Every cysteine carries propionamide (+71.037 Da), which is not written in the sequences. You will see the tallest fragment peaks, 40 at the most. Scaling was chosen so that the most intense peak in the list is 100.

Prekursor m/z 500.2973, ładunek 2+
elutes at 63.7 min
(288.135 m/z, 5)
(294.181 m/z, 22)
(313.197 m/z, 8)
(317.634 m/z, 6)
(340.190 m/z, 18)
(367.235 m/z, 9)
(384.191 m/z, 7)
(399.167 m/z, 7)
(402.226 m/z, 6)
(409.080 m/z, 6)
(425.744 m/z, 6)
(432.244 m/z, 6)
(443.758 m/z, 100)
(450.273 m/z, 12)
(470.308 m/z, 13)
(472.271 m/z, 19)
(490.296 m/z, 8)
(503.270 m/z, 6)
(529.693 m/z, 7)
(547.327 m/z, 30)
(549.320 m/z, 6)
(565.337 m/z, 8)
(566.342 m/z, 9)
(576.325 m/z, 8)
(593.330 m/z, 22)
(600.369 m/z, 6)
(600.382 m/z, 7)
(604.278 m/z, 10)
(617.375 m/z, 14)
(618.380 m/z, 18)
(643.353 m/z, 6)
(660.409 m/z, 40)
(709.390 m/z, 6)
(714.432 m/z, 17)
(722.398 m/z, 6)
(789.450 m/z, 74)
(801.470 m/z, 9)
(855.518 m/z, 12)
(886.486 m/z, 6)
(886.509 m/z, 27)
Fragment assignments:
294.181 y2
340.190 b3
367.235 int(LGPV)
443.758 y8(2+)
490.296 y4
547.327 y5
593.330 int(PELGPV)
660.409 y6
789.450 y7
886.509 y8
Putative peptide: LPELGPVFK - 0.99
Modifications: none
Formula: C49H78N10O12
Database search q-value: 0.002
Species: Homo sapiens
Peptide ends: one end was not made by the enzyme

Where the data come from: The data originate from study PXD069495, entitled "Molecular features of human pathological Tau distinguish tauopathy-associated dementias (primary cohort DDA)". This one is from Homo sapiens. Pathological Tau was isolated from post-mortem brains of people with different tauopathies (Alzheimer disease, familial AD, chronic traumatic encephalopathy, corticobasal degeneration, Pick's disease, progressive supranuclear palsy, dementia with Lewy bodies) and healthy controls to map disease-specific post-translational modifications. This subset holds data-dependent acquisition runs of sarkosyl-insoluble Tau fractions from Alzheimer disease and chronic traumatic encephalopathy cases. Recorded for this sample: material: cerebral cortex; clinical group: Alzheimer disease; extract: sarkosyl-insoluble fraction. Digestion: trypsin. Mass spectrometer used: timsTOF Pro.